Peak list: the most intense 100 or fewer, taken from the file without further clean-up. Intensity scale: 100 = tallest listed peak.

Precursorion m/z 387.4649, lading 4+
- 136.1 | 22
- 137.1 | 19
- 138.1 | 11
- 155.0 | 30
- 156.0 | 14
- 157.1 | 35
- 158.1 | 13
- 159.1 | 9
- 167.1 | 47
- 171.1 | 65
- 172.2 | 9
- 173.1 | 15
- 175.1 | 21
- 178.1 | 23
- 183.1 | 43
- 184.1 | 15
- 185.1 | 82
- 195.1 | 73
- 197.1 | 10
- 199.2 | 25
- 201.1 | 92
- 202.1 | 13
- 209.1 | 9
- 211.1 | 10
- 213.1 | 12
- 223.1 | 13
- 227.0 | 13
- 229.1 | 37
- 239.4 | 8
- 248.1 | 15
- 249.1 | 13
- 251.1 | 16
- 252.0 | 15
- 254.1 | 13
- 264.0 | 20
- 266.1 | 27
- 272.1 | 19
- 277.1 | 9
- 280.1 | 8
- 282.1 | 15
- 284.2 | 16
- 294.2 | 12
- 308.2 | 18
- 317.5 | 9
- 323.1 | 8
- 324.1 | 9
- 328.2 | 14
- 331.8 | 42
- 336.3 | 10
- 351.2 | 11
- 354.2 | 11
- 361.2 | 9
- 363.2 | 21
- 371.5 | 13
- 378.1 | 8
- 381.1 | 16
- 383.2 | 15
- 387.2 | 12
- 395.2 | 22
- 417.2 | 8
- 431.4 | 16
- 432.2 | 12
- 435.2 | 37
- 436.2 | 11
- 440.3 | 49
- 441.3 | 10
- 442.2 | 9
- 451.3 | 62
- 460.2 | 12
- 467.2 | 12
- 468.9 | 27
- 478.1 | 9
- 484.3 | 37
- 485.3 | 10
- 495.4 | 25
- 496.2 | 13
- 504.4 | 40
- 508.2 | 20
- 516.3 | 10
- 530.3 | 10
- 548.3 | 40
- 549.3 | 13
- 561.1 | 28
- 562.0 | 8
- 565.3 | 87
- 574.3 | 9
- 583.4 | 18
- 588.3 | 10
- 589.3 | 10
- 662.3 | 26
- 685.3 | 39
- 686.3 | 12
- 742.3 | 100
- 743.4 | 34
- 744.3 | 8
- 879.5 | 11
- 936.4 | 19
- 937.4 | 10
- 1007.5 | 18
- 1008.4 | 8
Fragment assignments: 185.1 y1 +R(+10), 272.1 y2 +S, 435.2 y3 +Y, 548.3 y4 +L, 685.3 y5 +H, 742.3 y6 +G, 879.5 y7 +H, 440.3 y7^2+, 936.4 y8 +G, 468.9 y8^2+, 1007.5 y9 +A, 504.4 y9^2+, 561.1 y10^2+ +L, 199.2 b2 +VV, 328.2 b3 +E, 167.1 y1-H2O, 254.1 y2-H2O, 417.2 y3-H2O, 530.3 y4-H2O, 171.1 a2, 583.4 a6, 136.1 immonium Y, 436.2 y3 M+1, 549.3 y4 M+1, 686.3 y5 M+1, 743.4 y6 M+1, 937.4 y8 M+1, 1008.4 y9 M+1
Top hit: VVEVLAGHGHLYSR(+10) (very high)
Elemental formula: C63[13C]6H109N17[15N]4O19
Explained intensity: 38%
Bond coverage: 12 of 13
Protein match: Fatty acid synthase (FASN, P49327)
Neutral mass: 1545.830 Da
Order not fixed by the main ion series: none

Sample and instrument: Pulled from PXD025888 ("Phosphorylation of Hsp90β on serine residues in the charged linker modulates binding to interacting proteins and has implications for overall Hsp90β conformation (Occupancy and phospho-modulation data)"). Biological source: Homo sapiens. Instrument: Orbitrap Fusion. Fragments were measured at unit resolution, so match them within 0.5 m/z.